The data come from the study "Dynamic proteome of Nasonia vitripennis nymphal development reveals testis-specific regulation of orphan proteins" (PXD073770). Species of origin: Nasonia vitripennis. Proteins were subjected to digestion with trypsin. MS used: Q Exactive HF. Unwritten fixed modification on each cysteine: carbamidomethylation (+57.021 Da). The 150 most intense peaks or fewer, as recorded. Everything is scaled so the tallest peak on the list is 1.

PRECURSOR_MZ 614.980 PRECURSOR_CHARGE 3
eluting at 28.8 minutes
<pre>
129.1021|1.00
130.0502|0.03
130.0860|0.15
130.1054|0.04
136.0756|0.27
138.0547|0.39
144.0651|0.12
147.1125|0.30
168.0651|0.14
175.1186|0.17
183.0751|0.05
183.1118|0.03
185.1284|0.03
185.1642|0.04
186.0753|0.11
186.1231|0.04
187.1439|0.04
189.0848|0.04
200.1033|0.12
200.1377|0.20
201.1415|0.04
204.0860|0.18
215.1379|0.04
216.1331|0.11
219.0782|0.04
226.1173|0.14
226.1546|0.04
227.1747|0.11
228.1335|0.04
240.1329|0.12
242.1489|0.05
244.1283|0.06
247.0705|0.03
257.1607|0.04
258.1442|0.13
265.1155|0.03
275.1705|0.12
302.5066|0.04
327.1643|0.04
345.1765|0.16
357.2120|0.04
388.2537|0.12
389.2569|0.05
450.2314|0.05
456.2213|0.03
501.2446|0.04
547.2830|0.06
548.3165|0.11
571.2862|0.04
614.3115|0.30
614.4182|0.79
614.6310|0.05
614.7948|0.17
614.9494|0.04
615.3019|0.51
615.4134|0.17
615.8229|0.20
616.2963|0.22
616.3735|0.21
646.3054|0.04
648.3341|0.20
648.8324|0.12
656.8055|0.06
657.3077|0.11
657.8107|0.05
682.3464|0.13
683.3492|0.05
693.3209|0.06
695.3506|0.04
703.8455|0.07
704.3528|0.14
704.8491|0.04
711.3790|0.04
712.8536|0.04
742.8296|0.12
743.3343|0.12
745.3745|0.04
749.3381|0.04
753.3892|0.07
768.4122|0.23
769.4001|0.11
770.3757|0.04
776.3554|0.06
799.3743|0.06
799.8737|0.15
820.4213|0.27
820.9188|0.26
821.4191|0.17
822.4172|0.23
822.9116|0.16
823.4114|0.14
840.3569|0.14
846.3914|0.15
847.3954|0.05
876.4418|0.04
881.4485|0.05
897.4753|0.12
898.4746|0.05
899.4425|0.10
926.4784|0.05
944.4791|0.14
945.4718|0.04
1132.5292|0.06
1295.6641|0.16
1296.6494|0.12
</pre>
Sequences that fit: {"AQALRDTSTMGYMAAKK": "probable"}
Modifications: none
Molecular formula: C77H131N23O25S2
Calculated mass: 1841.9128 Da
Matched intensity: 26%
Bond coverage: 7 of 16
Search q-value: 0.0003
Source protein: Heat shock protein 83 (A0A7M7J988)
Peak assignments:
y1-H2O+	129.1021
y1-NH3+	130.0860
y1-H2O+ iso1	130.1054
immonium Y	136.0756
y1+	147.1125
b2-NH3+	183.0751
b2+	200.1033
y8++	450.2314
y5+	548.3165
y6+	711.3790
b14++	749.3381
y7+	768.4122
b15-NH3++	776.3554
y15++	822.4172
y15++ iso1	822.9116
y15++ iso2	823.4114
y8+	899.4425
b9-H2O+	926.4784
b9+	944.4791
b11+	1132.5292